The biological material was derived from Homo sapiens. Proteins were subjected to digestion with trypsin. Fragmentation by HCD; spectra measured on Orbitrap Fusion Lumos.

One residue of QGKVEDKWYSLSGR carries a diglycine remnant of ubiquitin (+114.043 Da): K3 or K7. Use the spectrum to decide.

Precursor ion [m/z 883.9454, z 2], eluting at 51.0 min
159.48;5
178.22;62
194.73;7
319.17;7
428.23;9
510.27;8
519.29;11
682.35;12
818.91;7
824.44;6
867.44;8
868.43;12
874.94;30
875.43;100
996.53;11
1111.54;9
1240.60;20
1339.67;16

The modification must be on K3, not on K7, to fit y8 at 996.53, y10 at 1240.60 and y11 at 1339.67. The site is K3, and the peptide is written QGK(gg)VEDKWYSLSGR.

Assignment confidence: 99%
Explained peaks:
319.17 y3
428.23 b3
510.27 b4-NH3
519.29 y5
682.35 y6
868.43 y7
874.94 p-H2O^2+
875.43 p-NH3^2+
996.53 y8
1111.54 y9
1240.60 y10
1339.67 y11